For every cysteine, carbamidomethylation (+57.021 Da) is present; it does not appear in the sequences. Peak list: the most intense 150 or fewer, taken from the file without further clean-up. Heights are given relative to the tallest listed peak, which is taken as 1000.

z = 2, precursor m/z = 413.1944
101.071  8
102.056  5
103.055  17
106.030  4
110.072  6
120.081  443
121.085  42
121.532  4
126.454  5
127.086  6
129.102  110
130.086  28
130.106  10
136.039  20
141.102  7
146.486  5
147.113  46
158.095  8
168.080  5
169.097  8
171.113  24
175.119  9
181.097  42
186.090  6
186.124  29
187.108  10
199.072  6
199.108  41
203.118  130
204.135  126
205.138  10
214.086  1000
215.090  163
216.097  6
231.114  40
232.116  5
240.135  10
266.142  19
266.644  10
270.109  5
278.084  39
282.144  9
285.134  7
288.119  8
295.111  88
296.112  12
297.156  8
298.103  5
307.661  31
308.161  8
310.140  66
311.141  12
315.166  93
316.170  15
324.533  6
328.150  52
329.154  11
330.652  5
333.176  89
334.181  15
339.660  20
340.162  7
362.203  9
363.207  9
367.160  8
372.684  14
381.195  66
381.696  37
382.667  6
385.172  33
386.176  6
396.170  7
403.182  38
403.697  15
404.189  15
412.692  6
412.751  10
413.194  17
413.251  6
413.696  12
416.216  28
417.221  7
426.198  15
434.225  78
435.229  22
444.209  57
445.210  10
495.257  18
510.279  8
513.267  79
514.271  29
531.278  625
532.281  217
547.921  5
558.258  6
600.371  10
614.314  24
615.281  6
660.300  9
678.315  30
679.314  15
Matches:
- FM(+15.99)PTEGK (almost certain, 99%)
Molecular formula: C36H56N8O12S; Calculated mass: 824.3738 Da; Mass error: +0.5 ppm; Explained intensity: 62%; Species: Burkholderia thailandensis; Precursor neutral mass: 824.374 Da; Order taken from the database: none
Fragment annotation: 102.056 [imm E]; 120.081 [imm F]; 121.085 [imm F M+1]; 129.102 [y1-H2O]; 130.086 [y1-NH3]; 130.106 [y1-H2O M+1]; 147.113 [y1]; 171.113 [int(PT-CO)]; 181.097 [int(PT-H2O)]; 186.124 [y2-H2O]; 187.108 [y2-NH3]; 199.108 [int(PT)]; 204.135 [y2]; 205.138 [y2 M+1]; 231.114 [b2-CH4SO]; 232.116 [b2-CH4SO M+1]; 266.142 [y5++]; 266.644 [y5++ M+1]; 270.109 [int(TEG-H2O)]; 288.119 [int(TEG)]; 295.111 [b2]; 296.112 [b2 M+1]; 307.661 [y6-CH4SO++]; 308.161 [y6-CH4SO++ M+1]; 310.140 [int(PTE-H2O)]; 311.141 [int(PTE-H2O) M+1]; 315.166 [y3-H2O]; 316.170 [y3-H2O M+1]; 328.150 [int(PTE)]; 329.154 [int(PTE) M+1]; 330.652 [y6-H2O++]; 333.176 [y3]; 334.181 [y3 M+1]; 339.660 [y6++]; 340.162 [y6++ M+1]; 381.195 [precursor-CH4SO++]; 381.696 [precursor-CH4SO++ M+1]; 385.172 [int(PTEG)]; 386.176 [int(PTEG) M+1]; 413.194 [precursor++]; 413.696 [precursor++ M+1]; 416.216 [y4-H2O]; 417.221 [y4-H2O M+1]; 434.225 [y4]; 435.229 [y4 M+1]; 513.267 [y5-H2O]; 514.271 [y5-H2O M+1]; 531.278 [y5]; 532.281 [y5 M+1]; 558.258 [b5-CH4SO]; 614.314 [y6-CH4SO]; 615.281 [b6-CH4SO]; 660.300 [y6-H2O]; 678.315 [y6]; 679.314 [y6 M+1]

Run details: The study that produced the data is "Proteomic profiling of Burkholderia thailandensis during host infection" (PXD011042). Species listed for the study: Homo sapiens and Burkholderia thailandensis. For digestion, trypsin was used. Run on Q Exactive.